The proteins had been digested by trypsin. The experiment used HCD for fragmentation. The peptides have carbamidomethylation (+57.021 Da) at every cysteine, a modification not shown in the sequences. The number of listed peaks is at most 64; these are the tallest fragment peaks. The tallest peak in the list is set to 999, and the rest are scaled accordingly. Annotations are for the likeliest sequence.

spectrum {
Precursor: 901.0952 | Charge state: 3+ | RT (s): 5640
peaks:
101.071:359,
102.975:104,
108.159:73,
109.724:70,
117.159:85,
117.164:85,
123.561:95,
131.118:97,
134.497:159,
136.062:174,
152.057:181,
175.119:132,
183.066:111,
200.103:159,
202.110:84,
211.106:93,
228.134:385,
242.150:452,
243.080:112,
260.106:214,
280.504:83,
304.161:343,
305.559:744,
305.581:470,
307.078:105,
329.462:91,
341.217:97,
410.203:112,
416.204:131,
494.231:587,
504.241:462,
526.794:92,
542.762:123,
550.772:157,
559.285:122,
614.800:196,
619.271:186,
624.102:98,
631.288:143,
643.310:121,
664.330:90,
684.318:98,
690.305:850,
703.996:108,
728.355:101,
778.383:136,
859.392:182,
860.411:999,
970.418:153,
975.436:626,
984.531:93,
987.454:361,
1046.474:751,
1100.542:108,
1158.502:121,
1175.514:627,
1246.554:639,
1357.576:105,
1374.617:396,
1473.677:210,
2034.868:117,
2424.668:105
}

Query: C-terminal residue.
Arginine, symbol R.

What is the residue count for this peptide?
24 residues long.

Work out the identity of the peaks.
175.119 is y1+ | 304.161 is y2+ | 504.241 is y4+ | 619.271 is y5+ | 690.305 is y6+ | 860.411 is y8+ | 975.436 is y9+ | 1046.474 is y10+ | 1175.514 is y11+ | 1246.554 is y12+ | 1374.617 is y13+ | 1473.677 is y14+ | 260.106 is b2+ | 631.288 is b5+ | 859.392 is b7+ | 987.454 is b8+ | 494.231 is b8++ | 1100.542 is b9+ | 550.772 is b9++ | 614.800 is b10++ | 664.330 is b11++ | 1158.502 is y11-NH3+ | 1357.576 is y13-NH3+ | 243.080 is b2-NH3+ | 970.418 is b8-NH3+ | 200.103 is internal QA | 228.134 is internal QV | 242.150 is internal LQ | 341.217 is internal LQV | 101.071 is immonium Q

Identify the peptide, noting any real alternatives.
MQEKNDLQLQVQAEADGLADAEER, 99%

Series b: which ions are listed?
b2, b5, b7, b8, b9, b10 and b11.